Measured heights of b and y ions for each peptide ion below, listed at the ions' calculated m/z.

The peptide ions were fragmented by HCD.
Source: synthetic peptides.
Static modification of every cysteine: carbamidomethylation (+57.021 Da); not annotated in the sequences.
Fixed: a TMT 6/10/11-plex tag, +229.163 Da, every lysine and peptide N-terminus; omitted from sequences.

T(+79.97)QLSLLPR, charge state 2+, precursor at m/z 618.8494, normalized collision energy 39
175.119 ... 1000 = y1
272.172 ... 780 = y2
385.256 ... 250 = y3
411.184 ... 310 = b1
498.340 ... 180 = y4
539.243 ... 80 = b2
585.372 ... 640 = y5
652.327 ... 150 = b3
698.456 ... 430 = y6
739.359 ... 80 = b4
826.515 ... 600 = y7

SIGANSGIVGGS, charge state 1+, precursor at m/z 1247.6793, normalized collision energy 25
317.202 ... 100 = b1
319.161 ... 10 = y4
430.286 ... 260 = b2
487.308 ... 100 = b3
558.345 ... 220 = b4
672.388 ... 300 = b5
690.342 ... 20 = y8
759.420 ... 270 = b6
761.379 ... 10 = y9
816.441 ... 270 = b7
818.400 ... 60 = y10
929.525 ... 960 = b8
931.484 ... 70 = y11
1028.594 ... 1000 = b9
1085.615 ... 260 = b10
1142.637 ... 220 = b11

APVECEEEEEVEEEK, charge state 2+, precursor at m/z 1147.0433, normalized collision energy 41
301.207 ... 1000 = b1
376.276 ... 510 = y1
398.260 ... 210 = b2
497.328 ... 200 = b3
505.318 ... 320 = y2
626.371 ... 230 = b4
634.361 ... 240 = y3
763.404 ... 230 = y4
786.402 ... 70 = b5
862.472 ... 130 = y5
915.444 ... 80 = b6
991.515 ... 70 = y6
1044.487 ... 70 = b7
1120.557 ... 60 = y7
1173.530 ... 60 = b8
1249.600 ... 20 = y8
1302.572 ... 50 = b9
1378.642 ... 20 = y9
1431.615 ... 30 = b10

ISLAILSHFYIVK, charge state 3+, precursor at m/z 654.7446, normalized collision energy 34
343.254 ... 40 = b1
376.276 ... 410 = y1
475.344 ... 570 = y2
518.313 ... 220 = y6++
532.837 ... 630 = b8++
561.829 ... 50 = y7++
588.428 ... 530 = y3
606.371 ... 740 = b9++
614.407 ... 230 = b4
687.903 ... 450 = b10++
710.432 ... 30 = y10++
727.492 ... 350 = b5
744.445 ... 220 = b11++
751.492 ... 1000 = y4
793.979 ... 50 = b12++
840.576 ... 230 = b6
898.560 ... 530 = y5
927.608 ... 420 = b7
1035.619 ... 50 = y6

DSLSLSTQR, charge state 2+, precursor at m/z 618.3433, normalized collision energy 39
175.119 ... 1000 = y1
303.178 ... 130 = y2
345.197 ... 540 = b1
404.225 ... 190 = y3
432.229 ... 290 = b2
491.257 ... 90 = y4
545.313 ... 290 = b3
604.341 ... 120 = y5
632.345 ... 560 = b4
691.373 ... 120 = y6
745.429 ... 250 = b5
804.457 ... 110 = y7
832.461 ... 200 = b6
891.489 ... 390 = y8
933.509 ... 50 = b7
1061.568 ... 80 = b8

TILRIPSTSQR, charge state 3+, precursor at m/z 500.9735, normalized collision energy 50
175.119 ... 770 = y1
303.178 ... 80 = y2
331.218 ... 1000 = b1
357.247 ... 320 = b4++
390.210 ... 130 = y3
413.789 ... 20 = b5++
444.302 ... 990 = b2
462.316 ... 10 = b6++
491.257 ... 90 = y4
557.386 ... 320 = b3
578.289 ... 240 = y5
675.342 ... 420 = y6
713.487 ... 10 = b4
788.426 ... 80 = y7

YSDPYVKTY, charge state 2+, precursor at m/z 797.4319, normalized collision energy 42
393.234 ... 220 = b1
480.266 ... 170 = b2
595.292 ... 1000 = b3
640.387 ... 230 = y3
656.371 ... 20 = b7++
692.345 ... 70 = b4
739.455 ... 90 = y4
855.409 ... 160 = b5
902.518 ... 40 = y5
954.477 ... 70 = b6
999.571 ... 220 = y6

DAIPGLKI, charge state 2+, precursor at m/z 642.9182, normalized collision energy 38
132.102 ... 10 = y1
345.197 ... 480 = b1
378.763 ... 20 = y5++
416.234 ... 560 = b2
489.360 ... 110 = y2
529.318 ... 660 = b3
577.371 ... 140 = b7++
659.465 ... 50 = y4
683.393 ... 40 = b5
756.518 ... 1000 = y5
796.477 ... 60 = b6
869.602 ... 70 = y6
940.639 ... 130 = y7

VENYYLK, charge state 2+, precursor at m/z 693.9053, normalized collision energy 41
329.239 ... 730 = b1
376.276 ... 1000 = y1
458.281 ... 610 = b2
489.360 ... 600 = y2
572.324 ... 710 = b3
652.423 ... 300 = y3
735.387 ... 520 = b4
815.486 ... 140 = y4
898.451 ... 370 = b5
929.529 ... 110 = y5
1011.535 ... 210 = b6
1058.572 ... 150 = y6

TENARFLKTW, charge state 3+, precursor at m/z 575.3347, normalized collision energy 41
205.097 ... 222 = y1
306.145 ... 178 = y2
331.218 ... 333 = b1
401.224 ... 355 = b5++
460.260 ... 645 = b2
474.759 ... 89 = b6++
540.332 ... 89 = y6++
574.303 ... 1000 = b3
575.850 ... 133 = y7++
632.872 ... 355 = y8++
645.341 ... 578 = b4
663.403 ... 667 = y3
697.393 ... 133 = y9++
776.487 ... 444 = y4
923.555 ... 467 = y5
1061.594 ... 267 = b7

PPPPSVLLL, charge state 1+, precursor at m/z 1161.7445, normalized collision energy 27
327.223 ... 200 = b1
424.276 ... 250 = b2
521.328 ... 60 = b3
705.413 ... 220 = b5
738.476 ... 230 = y7
804.482 ... 800 = b6
835.529 ... 930 = y8
917.566 ... 750 = b7
1030.650 ... 1000 = b8